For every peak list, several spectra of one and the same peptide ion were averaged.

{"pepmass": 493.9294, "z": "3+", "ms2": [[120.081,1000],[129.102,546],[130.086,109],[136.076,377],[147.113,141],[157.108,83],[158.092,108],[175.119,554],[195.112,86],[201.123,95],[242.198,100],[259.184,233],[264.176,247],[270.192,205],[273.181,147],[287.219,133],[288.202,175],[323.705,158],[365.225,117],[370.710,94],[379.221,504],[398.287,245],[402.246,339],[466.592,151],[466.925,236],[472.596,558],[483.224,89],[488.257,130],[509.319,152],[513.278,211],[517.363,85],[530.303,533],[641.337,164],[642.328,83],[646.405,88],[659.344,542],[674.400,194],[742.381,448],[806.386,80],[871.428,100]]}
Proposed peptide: RIKFEM[Oxidation]EQNLR, very high
Monoisotopic mass: 1478.7664 Da | Cleavages seen: 9 of 10 | Protein's organism: Homo sapiens | Residues whose order the peaks leave open: R1-I2
Ion assignments:
  120.081 imm F
  472.596 parent-CH4SO³⁺
  175.119 y(1)
  659.344 y(5)
  530.303 y(4)
  742.381 y(6)-CH4SO
  402.246 y(3)
  264.176 b(4)-H2O²⁺
  398.287 b(3)
  513.278 y(4)-NH3
  270.192 b(2)
  674.400 b(5)
  288.202 y(2)
  641.337 y(5)-H2O
  273.181 b(4)²⁺
  488.257 parent-NH3³⁺
  158.092 y(1)-NH3
  871.428 y(7)-CH4SO
  242.198 a(2)
  646.405 a(5)
  157.108 y(1)-H2O
  642.328 y(5)-NH3
  806.386 y(6)

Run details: The biological source of the sample is Homo sapiens. The peptide ions were fragmented by HCD.